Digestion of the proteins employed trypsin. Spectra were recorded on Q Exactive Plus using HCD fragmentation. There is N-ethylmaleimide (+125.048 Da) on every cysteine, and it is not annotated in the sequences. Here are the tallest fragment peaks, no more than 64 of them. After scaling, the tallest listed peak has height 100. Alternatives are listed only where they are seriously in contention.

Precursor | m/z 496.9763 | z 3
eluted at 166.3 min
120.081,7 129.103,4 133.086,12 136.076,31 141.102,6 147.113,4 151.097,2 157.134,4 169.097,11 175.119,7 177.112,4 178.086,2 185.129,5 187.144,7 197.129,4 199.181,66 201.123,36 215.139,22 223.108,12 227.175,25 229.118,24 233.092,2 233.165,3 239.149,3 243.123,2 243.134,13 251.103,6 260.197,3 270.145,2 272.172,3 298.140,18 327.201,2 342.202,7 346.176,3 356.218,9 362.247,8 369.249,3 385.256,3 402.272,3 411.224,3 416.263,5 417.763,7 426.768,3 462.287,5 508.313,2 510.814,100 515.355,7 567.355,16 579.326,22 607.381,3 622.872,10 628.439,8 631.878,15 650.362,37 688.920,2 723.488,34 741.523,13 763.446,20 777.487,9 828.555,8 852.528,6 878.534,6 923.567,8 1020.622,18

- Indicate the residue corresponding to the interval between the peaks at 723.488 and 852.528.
  Observed difference: 129.040. Matching residue: glutamate (E). Residue mass: 129.043.

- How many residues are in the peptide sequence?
  Number of residues: 13.

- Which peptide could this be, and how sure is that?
  LIELPAEPLKLPR
Confidence: 0.99
Also possible: none

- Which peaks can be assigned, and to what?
  510.814 y9^2+
199.181 a2
723.488 y6
227.175 b2
215.139 IE-CO internal
298.140 PAE internal
1020.622 y9
567.355 y10^2+
631.878 y11^2+
243.134 IE internal
169.097 PA internal
622.872 y11-H2O^2+
356.218 b3
923.567 y8
362.247 y6^2+
417.763 y7-H2O^2+
175.119 y1
852.528 y7
141.102 PA-CO internal
462.287 y8^2+
385.256 y3
272.172 y2
426.768 y7^2+
411.224 ELPA internal

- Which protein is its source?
  Hormone-sensitive lipase, isoform A (Hsl, Q7JR83), residues 311 to 323.

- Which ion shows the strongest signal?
  Identity of m/z 510.814: y9^2+ - the last 9 residues (PAEPLKLPR), charge 2+.